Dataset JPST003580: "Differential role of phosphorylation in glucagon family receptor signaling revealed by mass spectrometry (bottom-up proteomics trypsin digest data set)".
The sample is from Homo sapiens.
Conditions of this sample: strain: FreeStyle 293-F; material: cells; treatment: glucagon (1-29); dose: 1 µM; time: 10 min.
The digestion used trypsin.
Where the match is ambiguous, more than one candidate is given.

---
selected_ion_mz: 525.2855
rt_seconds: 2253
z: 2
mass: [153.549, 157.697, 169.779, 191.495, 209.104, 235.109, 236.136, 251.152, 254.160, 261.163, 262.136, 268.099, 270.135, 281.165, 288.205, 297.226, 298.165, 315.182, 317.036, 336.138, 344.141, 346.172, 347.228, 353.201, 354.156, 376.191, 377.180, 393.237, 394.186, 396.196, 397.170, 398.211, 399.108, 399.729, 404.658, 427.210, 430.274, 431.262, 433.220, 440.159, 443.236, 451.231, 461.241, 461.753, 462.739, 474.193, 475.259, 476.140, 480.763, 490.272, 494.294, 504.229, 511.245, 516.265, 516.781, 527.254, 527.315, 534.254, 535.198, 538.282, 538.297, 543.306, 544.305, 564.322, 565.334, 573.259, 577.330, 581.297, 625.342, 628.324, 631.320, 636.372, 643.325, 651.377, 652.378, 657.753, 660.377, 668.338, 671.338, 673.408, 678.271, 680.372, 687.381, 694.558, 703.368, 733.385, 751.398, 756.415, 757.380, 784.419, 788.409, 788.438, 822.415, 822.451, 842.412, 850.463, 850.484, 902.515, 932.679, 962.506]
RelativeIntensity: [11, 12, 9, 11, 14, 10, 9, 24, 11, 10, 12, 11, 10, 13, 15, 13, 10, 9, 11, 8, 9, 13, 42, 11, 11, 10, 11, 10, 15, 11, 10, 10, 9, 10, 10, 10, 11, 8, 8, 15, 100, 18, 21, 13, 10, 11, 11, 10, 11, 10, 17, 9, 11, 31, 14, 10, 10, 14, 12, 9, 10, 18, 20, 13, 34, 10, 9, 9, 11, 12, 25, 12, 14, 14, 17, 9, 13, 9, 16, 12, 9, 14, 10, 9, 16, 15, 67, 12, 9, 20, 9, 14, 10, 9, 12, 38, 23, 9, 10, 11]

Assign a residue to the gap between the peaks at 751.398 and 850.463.
gap=99.065; residue=valine (V); residue mass=99.068

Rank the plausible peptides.
AQVADAFLSK (confidence 99%)

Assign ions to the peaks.
- y7, 751.398
- y3, 347.228
- y8, 850.463
- y5, 565.334
- y4, 494.294
- y7-H2O, 733.385
- y9-H2O++, 480.763

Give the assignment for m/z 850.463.
mz=850.463; ion=y8; description=the last 8 residues (VADAFLSK), charge 1+

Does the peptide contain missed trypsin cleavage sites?
Count: 0.

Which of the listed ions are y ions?
y3, y4, y5, y7 and y8.